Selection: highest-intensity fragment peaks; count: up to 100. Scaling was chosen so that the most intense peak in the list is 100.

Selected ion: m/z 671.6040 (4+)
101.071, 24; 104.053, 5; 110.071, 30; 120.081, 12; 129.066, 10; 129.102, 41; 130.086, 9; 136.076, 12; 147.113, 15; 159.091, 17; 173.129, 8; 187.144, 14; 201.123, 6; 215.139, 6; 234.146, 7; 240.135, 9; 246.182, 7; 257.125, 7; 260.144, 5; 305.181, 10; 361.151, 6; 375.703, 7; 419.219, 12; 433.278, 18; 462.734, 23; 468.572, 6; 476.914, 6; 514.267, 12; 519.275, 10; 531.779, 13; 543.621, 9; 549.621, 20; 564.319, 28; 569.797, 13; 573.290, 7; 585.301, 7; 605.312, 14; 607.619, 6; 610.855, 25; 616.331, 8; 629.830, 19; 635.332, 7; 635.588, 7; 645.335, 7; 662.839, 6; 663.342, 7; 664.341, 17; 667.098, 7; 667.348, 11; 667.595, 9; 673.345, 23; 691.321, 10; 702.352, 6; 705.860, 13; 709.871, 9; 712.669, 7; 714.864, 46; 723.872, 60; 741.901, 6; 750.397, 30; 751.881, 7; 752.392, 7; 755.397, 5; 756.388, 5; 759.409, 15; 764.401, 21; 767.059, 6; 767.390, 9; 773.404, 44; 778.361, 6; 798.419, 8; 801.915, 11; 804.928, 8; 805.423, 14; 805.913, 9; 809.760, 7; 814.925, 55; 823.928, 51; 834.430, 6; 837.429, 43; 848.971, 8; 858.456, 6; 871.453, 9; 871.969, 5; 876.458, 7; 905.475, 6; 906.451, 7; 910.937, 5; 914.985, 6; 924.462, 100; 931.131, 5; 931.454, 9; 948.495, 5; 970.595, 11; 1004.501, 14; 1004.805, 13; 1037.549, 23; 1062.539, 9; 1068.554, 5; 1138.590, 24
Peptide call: GAQKEAAERFGISTVTISSWMKASK, 99%
Modified residues: none
Chemical formula: C117H191N33O37S
Theoretical neutral mass: 2682.3799 Da
Explained intensity: 71%
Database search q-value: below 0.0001
Source protein: Transposase IS3/IS911 family protein (Amuc_0127, B2ULS7)
Neutral mass: 2682.387 Da
Annotation:
147.113  y(1)
234.146  y(2)
305.181  y(3)
433.278  y(4)
564.319  y(5)
750.397  y(6)
375.703  y(6)++
837.429  y(7)
419.219  y(7)++
924.462  y(8)
462.734  y(8)++
1037.549  y(9)
519.275  y(9)++
1138.590  y(10)
569.797  y(10)++
798.419  y(15)++
871.969  y(16)++
767.059  y(21)+++
809.760  y(22)+++
129.066  b(2)
257.125  b(3)
514.267  b(5)
585.301  b(6)
573.290  b(11)++
629.830  b(12)++
673.345  b(13)++
723.872  b(14)++
773.404  b(15)++
823.928  b(16)++
549.621  b(16)+++
616.331  b(18)+++
645.335  b(19)+++
129.102  y(1)-H2O
130.086  y(1)-NH3
906.451  y(8)-H2O
664.341  b(13)-H2O++
714.864  b(14)-H2O++
764.401  b(15)-H2O++
814.925  b(16)-H2O++
871.453  b(17)-H2O++
914.985  b(18)-H2O++
101.071  a(2)
667.098  precursor-H2O++++
667.348  precursor-NH3++++
173.129  int. IS-CO
187.144  int. TI-CO
201.123  int. IS
215.139  int. TI
260.144  int. MK
361.151  int. SSW
104.053  immonium M
120.081  immonium F
159.091  immonium W
667.595  precursor-NH3++++ isotope
767.390  y(21)+++ isotope

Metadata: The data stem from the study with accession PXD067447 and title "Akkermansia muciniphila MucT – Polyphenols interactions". This sample is of Akkermansia muciniphila ATCC BAA-835 origin. Experimental condition: strain: MucT (ATCC BAA-835); material: cells; medium: basal medium; treatment: vehicle control; time: 21 h. Enzyme: trypsin. Note that the data were acquired on Orbitrap Exploris 480 with HCD fragmentation.